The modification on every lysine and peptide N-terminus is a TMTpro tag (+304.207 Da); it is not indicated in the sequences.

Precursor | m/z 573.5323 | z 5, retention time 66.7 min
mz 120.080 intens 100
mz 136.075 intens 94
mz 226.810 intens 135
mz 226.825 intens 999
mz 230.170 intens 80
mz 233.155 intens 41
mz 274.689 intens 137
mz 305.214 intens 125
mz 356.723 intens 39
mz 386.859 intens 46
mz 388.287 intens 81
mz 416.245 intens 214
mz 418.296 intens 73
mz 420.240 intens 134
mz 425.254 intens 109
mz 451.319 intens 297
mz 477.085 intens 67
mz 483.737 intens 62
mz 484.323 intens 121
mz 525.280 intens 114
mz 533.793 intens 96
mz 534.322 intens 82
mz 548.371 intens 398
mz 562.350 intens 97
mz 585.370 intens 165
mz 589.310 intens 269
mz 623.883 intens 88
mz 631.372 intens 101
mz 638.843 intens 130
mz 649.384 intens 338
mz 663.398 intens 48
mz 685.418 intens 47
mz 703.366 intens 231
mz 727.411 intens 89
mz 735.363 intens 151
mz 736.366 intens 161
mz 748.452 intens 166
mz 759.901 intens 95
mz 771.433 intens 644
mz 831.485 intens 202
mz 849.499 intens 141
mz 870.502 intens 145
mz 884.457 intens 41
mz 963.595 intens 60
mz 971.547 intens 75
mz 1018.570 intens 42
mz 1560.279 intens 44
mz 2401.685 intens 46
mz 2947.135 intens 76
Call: LSGRSEDQVELVEKYAK, probability 95%
Monoisotopic mass: 2862.6273 Da | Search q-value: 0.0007 | Measured neutral mass: 2862.625 Da
Fragment ions:
451.319,y1
685.418,y3
623.883,y5^2
418.296,b1
562.350,b3
525.280,b7^2
589.310,b8^2
638.843,b9^2
703.366,b10^2
759.901,b11^2
136.075,Y immonium
305.214,whole tag
Likely interfering peptide: LSGSVTVGETPVIR (3+), giving y4 484.323, y5 585.370, b4 649.384, b5 748.452, y7 771.433, b6 849.499, y8 870.502, y9 971.547

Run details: Proteins were subjected to digestion with trypsin. MS used: Orbitrap Fusion Lumos.